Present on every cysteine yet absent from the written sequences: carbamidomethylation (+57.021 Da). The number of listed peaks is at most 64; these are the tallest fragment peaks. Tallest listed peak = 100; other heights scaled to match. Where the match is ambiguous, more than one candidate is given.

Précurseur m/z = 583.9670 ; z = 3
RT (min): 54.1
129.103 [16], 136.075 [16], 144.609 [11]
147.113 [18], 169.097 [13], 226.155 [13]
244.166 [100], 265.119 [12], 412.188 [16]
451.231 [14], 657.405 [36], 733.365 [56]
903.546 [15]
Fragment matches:
* 147.113 = y1 +K
* 244.166 = y2 +P
* 733.365 = b6
* 451.231 = b8 2+ +PA
* 129.103 = y1-H2O
* 226.155 = y2-H2O
* 169.097 = internal PA
ID: FGRKEDPALETFDPK
P(correct): 0.90
Other candidates: none in contention
PTMs: none | Molecular formula: C79H120N20O25 | Monoisotopic mass: 1748.8733 Da | Mass error: +3.3 ppm | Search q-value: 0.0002 | Order not shown by the fragments: F1-D6, P7-A8, L9-D13

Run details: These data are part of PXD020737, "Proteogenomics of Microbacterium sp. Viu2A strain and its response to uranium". The sample comes from Microbacterium sp. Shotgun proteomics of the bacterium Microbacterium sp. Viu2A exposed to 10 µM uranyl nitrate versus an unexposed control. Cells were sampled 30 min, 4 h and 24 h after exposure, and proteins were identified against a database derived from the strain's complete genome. Sample details: strain: Viu2A. Proteins were digested with trypsin. Measured on Q Exactive HF.